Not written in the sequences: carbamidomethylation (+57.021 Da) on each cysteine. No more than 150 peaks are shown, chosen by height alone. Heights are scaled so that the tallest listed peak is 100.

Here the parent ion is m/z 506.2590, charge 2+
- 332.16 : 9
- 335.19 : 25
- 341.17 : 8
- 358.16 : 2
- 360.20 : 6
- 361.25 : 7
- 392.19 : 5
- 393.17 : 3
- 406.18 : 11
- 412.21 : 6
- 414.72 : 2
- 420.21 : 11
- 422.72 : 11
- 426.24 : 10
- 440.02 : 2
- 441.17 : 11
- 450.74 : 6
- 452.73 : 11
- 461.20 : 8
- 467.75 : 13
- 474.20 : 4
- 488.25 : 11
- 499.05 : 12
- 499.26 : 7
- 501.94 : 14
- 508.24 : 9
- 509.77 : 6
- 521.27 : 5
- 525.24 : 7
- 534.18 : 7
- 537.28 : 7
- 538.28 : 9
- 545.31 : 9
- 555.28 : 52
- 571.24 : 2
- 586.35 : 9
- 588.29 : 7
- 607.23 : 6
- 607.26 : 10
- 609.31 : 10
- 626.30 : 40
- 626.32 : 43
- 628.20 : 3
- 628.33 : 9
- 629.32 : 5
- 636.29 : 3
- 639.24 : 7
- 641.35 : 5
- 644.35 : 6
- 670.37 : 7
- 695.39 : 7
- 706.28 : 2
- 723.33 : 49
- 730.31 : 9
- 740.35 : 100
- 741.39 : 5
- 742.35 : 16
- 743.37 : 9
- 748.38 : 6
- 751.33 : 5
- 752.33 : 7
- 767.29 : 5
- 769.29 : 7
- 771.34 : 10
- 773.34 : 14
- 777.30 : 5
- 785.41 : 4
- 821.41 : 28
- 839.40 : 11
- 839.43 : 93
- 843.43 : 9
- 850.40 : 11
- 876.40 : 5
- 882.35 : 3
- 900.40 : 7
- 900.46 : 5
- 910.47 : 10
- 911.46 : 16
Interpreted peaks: 335.19 [y3], 393.17 [internal AGYT], 420.21 [y8 2+], 537.28 [y5-H2O], 555.28 [y5], 626.32 [y6], 723.33 [y7-NH3], 740.35 [y7], 821.41 [y8-H2O], 839.43 [y8], 910.47 [y9]
Putative peptide: TAVNAGYTSK (99%)
Monoisotopic mass: 1010.5033 Da; Error: +0.2 ppm; Bond coverage: 6 of 9; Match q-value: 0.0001

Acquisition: The origin of the sample is Flavobacterium johnsoniae. Conditions of this sample: medium: CYE medium. Digest: trypsin. MS instrument: timsTOF Pro.